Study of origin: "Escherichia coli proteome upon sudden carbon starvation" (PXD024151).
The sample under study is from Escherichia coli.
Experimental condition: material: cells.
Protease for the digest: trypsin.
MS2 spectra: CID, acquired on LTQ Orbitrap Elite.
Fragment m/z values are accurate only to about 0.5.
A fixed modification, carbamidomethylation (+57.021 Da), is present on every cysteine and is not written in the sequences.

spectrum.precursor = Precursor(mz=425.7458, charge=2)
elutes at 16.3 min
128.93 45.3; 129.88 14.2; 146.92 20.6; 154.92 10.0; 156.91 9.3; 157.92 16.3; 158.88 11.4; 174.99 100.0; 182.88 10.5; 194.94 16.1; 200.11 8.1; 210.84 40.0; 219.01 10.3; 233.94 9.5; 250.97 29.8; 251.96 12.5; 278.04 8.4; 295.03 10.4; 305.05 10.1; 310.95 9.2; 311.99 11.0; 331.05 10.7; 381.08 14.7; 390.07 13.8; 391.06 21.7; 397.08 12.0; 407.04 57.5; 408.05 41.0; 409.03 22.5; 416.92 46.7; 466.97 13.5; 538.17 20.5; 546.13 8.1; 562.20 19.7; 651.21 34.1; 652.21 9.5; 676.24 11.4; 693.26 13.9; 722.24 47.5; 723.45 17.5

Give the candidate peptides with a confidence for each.
KALAYER (firm, 99%)

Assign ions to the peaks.
174.99 is y1, 722.24 is y6, 416.92 is p-H2O^2, 651.21 is y5, 538.17 is y4, 466.97 is y3, 676.24 is b6, 295.03 is b3-H2O, 652.21 is y5 isotope, 200.11 is b2

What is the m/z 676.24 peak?
What appears at m/z 676.24 is b6, namely the first 6 residues (KALAYE), charge 1+.

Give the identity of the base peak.
mz=174.99; ion=y1; description=the last residue (R), charge 1+

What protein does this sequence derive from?
Proton/glutamate-aspartate symporter (gltP, P21345), residues 419 to 425.